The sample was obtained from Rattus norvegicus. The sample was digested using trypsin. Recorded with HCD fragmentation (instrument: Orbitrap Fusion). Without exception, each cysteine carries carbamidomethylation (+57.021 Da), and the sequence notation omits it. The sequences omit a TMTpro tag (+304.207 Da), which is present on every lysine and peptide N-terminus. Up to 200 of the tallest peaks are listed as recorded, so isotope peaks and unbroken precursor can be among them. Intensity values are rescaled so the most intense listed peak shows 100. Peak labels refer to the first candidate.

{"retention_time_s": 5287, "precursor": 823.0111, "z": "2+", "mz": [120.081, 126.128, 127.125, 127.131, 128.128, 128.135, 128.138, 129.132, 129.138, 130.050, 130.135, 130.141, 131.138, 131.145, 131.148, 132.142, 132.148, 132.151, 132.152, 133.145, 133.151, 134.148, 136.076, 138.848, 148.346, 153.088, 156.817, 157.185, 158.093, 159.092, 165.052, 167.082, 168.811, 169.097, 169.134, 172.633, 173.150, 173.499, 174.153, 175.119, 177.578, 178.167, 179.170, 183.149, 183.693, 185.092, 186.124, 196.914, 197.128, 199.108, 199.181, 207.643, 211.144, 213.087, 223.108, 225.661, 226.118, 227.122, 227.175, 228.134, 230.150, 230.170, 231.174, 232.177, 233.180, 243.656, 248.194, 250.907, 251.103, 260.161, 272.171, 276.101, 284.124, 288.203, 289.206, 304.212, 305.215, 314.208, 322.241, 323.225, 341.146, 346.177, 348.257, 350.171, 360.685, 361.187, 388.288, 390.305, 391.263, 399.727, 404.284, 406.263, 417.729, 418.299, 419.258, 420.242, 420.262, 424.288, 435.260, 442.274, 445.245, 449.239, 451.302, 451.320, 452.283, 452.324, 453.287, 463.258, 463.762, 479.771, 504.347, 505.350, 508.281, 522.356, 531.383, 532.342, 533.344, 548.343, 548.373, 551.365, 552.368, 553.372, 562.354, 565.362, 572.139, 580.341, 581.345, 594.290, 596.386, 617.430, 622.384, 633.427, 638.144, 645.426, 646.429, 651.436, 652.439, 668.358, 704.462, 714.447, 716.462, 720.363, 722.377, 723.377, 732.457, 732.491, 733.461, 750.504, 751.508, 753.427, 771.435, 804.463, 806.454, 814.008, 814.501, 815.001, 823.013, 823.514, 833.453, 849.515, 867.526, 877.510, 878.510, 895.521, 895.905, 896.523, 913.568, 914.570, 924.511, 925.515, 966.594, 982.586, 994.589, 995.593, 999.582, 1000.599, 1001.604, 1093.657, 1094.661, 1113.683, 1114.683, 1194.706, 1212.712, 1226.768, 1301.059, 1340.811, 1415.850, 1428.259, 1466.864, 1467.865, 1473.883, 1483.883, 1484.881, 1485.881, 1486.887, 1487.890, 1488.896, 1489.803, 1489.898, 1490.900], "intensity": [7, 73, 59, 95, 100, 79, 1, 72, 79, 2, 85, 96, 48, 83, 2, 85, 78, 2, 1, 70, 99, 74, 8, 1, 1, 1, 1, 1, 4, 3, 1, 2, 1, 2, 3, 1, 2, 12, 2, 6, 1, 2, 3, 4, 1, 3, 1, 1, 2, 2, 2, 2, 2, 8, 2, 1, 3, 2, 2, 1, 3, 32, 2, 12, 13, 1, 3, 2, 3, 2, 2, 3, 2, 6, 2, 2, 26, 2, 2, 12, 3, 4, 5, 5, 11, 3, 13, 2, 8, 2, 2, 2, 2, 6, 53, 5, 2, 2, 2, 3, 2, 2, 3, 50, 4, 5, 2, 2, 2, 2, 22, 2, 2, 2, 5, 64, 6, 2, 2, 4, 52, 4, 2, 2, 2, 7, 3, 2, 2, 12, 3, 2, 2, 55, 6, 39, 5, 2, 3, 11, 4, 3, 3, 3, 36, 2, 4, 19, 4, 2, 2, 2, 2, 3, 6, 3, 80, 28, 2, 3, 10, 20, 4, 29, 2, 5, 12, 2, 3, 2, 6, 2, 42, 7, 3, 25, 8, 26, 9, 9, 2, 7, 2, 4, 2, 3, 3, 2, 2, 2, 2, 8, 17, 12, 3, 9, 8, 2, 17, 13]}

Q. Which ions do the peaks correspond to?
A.
  451.320 y1
  552.368 y2
  651.436 y3
  750.504 y4
  913.568 y5
  1000.599 y6
  1113.683 y7
  1226.768 y8
  419.258 b1
  532.342 b2
  645.426 b3
  732.457 b4
  895.521 b5
  994.589 b6
  1093.657 b7
  1194.706 b8
  633.427 y3-H2O
  732.491 y4-H2O
  982.586 y6-H2O
  548.343 y7-H2O++
  714.447 b4-H2O
  877.510 b5-H2O
  391.263 a1
  504.347 a2
  617.430 a3
  704.462 a4
  867.526 a5
  966.594 a6
  814.008 p-H2O++
  814.501 p-NH3++
  823.013 p++
  199.181 int LI-CO
  223.108 int SY-CO
  227.175 int LI
  251.103 int SY
  314.208 int LIS
  350.171 int SYV
  449.239 int SYVV
  463.258 int ISYV
  136.076 Imm-Y
  305.215 whole tag
  126.128 reporter ion
  127.125 reporter ion
  127.131 reporter ion
  128.128 reporter ion
  128.135 reporter ion
  128.138 reporter ion
  129.132 reporter ion
  129.138 reporter ion
  130.135 reporter ion
  130.141 reporter ion
  131.138 reporter ion
  131.145 reporter ion
  131.148 reporter ion
  132.142 reporter ion
  132.148 reporter ion
  132.151 reporter ion
  132.152 reporter ion
  133.145 reporter ion
  133.151 reporter ion
  134.148 reporter ion
  420.262 b1 iso1
  452.324 y1 iso1
  505.350 a2 iso1
  533.344 b2 iso1
  553.372 y2 iso1
  646.429 b3 iso1
  652.439 y3 iso1
  733.461 b4 iso1
  751.508 y4 iso1
  815.001 p-NH3++ iso1
  823.514 p++ iso1
  878.510 b5-H2O iso1
  896.523 b5 iso1
  914.570 y5 iso1
  995.593 b6 iso1
  1001.604 y6 iso1
  1094.661 b7 iso1
  1114.683 y7 iso1

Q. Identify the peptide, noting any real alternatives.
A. {"NLISYVVTK": "99%"}

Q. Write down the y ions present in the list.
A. y1, y2, y3, y4, y5, y6, y7 and y8.